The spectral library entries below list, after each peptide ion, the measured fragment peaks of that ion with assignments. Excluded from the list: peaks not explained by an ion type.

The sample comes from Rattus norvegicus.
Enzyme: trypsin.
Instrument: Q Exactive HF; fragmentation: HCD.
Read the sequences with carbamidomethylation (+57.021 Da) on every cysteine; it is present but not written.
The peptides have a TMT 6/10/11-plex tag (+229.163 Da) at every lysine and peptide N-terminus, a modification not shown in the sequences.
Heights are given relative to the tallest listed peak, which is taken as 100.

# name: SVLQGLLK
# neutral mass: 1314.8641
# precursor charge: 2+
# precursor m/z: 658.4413
mz 999.68 intensity 7 y7, mz 940.61 intensity 12 b7, mz 900.62 intensity 17 y6, mz 827.52 intensity 17 b6, mz 787.53 intensity 16 y5, mz 770.50 intensity 7 y5-NH3, mz 714.45 intensity 7 b5, mz 649.94 intensity 10 p-NH3^2,
mz 649.44 intensity 5 p-H2O^2, mz 602.45 intensity 4 y3, mz 529.36 intensity 29 b3, mz 501.36 intensity 4 a3, mz 489.36 intensity 27 y2, mz 416.27 intensity 30 b2, mz 398.26 intensity 4 b2-H2O, mz 388.28 intensity 13 a2,
mz 376.28 intensity 57 y1, mz 317.20 intensity 28 b1, mz 289.21 intensity 5 a1, mz 230.17 intensity 100 intact tag
Estimated confidence: near certain

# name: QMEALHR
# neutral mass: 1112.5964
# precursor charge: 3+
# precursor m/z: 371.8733
mz 618.31 intensity 11 b3, mz 496.30 intensity 15 y4, mz 489.27 intensity 17 b2, mz 425.26 intensity 10 y3, mz 358.23 intensity 100 b1, mz 330.23 intensity 19 a1, mz 312.18 intensity 25 y2, mz 230.17 intensity 57 intact tag,
mz 175.12 intensity 99 y1, mz 158.09 intensity 20 y1-NH3, mz 156.59 intensity 9 y2^2, mz 112.09 intensity 30 immonium R-NH3, mz 110.07 intensity 55 immonium H, mz 104.05 intensity 16 immonium M, mz 102.06 intensity 12 immonium E
Estimated confidence: near certain

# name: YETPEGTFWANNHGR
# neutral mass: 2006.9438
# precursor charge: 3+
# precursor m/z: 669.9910
mz 1154.56 intensity 22 b8, mz 1007.49 intensity 30 b7, mz 1001.47 intensity 18 y8, mz 989.48 intensity 22 b7-H2O, mz 906.44 intensity 21 b6, mz 854.40 intensity 65 y7, mz 849.42 intensity 23 b5, mz 668.32 intensity 79 y6,
mz 623.33 intensity 71 b3, mz 605.31 intensity 12 b3-H2O, mz 597.29 intensity 32 y5, mz 522.28 intensity 20 b2, mz 483.24 intensity 11 y4, mz 427.71 intensity 15 y7^2, mz 419.19 intensity 14 y7-NH3^2, mz 326.15 intensity 10 y6-NH3^2,
mz 232.14 intensity 16 y2, mz 230.17 intensity 57 intact tag, mz 175.12 intensity 14 y1, mz 159.09 intensity 69 immonium W, mz 136.08 intensity 23 immonium Y, mz 120.08 intensity 100 immonium F, mz 110.07 intensity 15 immonium H
Estimated confidence: near certain

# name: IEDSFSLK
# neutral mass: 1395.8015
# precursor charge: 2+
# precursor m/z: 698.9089
mz 1054.58 intensity 31 y7, mz 1021.54 intensity 8 b7, mz 1003.53 intensity 7 b7-H2O, mz 925.51 intensity 17 y6, mz 908.46 intensity 12 b6, mz 821.43 intensity 7 b5, mz 810.49 intensity 47 y5, mz 723.46 intensity 9 y4,
mz 689.91 intensity 14 p-H2O^2, mz 674.36 intensity 11 b4, mz 587.32 intensity 70 b3, mz 576.39 intensity 19 y3, mz 489.36 intensity 13 y2, mz 472.30 intensity 26 b2, mz 444.30 intensity 6 a2, mz 376.28 intensity 50 y1,
mz 343.25 intensity 49 b1, mz 315.26 intensity 34 a1, mz 230.17 intensity 100 intact tag
Estimated confidence: near certain

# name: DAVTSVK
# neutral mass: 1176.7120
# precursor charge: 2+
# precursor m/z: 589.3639
mz 833.54 intensity 16 y6, mz 762.50 intensity 9 y5, mz 703.39 intensity 11 b5, mz 663.43 intensity 31 y4, mz 616.36 intensity 12 b4, mz 580.37 intensity 11 p-H2O^2, mz 562.38 intensity 15 y3, mz 515.31 intensity 24 b3,
mz 487.31 intensity 7 a3, mz 416.24 intensity 18 b2, mz 376.28 intensity 39 y1, mz 345.20 intensity 24 b1, mz 230.17 intensity 100 intact tag
Estimated confidence: near certain

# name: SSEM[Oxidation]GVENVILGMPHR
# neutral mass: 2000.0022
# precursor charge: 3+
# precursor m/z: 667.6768
mz 1079.49 intensity 26 b8, mz 1036.57 intensity 13 y9, mz 965.45 intensity 19 b7, mz 922.54 intensity 12 y8, mz 836.40 intensity 35 b6, mz 823.46 intensity 66 y7, mz 808.41 intensity 12 a6, mz 737.33 intensity 47 b5,
mz 710.38 intensity 82 y6, mz 597.29 intensity 85 y5, mz 533.28 intensity 17 b3, mz 409.23 intensity 26 y3, mz 392.20 intensity 14 y3-NH3, mz 230.17 intensity 100 intact tag, mz 175.12 intensity 50 y1, mz 110.07 intensity 36 immonium H,
mz 102.06 intensity 34 immonium E
Estimated confidence: near certain